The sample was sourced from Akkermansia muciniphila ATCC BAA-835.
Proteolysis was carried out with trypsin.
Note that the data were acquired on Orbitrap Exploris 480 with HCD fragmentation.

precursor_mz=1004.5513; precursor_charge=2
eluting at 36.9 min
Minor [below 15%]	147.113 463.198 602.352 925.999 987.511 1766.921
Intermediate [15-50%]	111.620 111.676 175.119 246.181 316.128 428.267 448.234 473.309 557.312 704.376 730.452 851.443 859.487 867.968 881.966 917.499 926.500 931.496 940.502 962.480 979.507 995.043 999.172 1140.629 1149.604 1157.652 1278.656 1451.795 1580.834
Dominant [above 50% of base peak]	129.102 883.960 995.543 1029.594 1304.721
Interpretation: KIWEFFQGIEKEGGIVK (confident)
Modified residues: none | Formula: C96H146N22O25 | Theoretical neutral mass: 2007.0829 Da | Precursor error: +2.5 ppm | Share of listed intensity explained: 79% | Bond coverage: 13 of 16 | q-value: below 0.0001 | Protein match: Methylmalonyl-CoA mutase (Amuc_1984, B2UNS9) | Order taken from the database: G8-I9, G13-I15
Peaks accounted for: 995.543 (precursor-H2O(2+)), 883.960 (y15(2+)), 1029.594 (y10), 129.102 (y1-H2O), 1304.721 (y12), 1451.795 (y13), 979.507 (b7), 1157.652 (y11), 940.502 (y16(2+)), 859.487 (y8), 473.309 (y5), 704.376 (b5), 851.443 (b6), 246.181 (y2), 931.496 (b16(2+)), 1149.604 (b9), 1580.834 (y14), 730.452 (y7), 1140.629 (y11-NH3), 962.480 (b7-NH3), 881.966 (b15(2+)), 1278.656 (b10), 428.267 (b3), 557.312 (b4), 316.128 (internal-WE), 463.198 (internal-WEF), 602.352 (y6), 147.113 (y1), 1766.921 (y15)